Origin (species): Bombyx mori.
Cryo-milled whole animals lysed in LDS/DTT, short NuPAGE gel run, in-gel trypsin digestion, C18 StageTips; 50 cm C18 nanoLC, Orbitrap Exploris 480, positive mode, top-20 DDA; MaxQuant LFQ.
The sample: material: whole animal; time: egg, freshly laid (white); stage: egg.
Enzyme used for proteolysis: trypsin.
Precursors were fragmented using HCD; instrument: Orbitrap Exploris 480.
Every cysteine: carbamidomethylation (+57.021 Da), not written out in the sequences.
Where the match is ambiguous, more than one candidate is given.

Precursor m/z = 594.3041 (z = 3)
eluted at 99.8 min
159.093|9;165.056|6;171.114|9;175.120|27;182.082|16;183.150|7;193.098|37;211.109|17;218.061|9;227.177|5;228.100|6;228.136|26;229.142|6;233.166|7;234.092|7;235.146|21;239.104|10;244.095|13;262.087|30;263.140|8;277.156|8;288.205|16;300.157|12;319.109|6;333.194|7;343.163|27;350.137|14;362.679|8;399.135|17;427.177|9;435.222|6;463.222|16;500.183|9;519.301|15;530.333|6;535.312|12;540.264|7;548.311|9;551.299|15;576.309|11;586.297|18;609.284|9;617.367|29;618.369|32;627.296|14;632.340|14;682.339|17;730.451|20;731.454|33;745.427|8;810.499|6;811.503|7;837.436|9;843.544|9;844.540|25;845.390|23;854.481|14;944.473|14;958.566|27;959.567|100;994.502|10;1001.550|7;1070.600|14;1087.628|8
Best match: SMHALSPIVYMNYVR (secure)
Monoisotopic mass: 1779.8800 Da | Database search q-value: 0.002 | From protein: Egg-specific protein (693022, Q17219) | Protein positions: 350-364 | Organism: Bombyx mori | Precursor neutral mass: 1779.890 Da | Specificity: one end was not made by the enzyme | Order taken from the database: S1-A4, V9-Y10, N12-V14
Annotated peaks: y1 = 175.120, y5 = 682.339, y4 = 551.299, y7 = 944.473, b6 = 627.296, b8 = 837.436, b4 = 427.177, b6-H2O = 609.284, b7^2 = 362.679, b5 = 540.264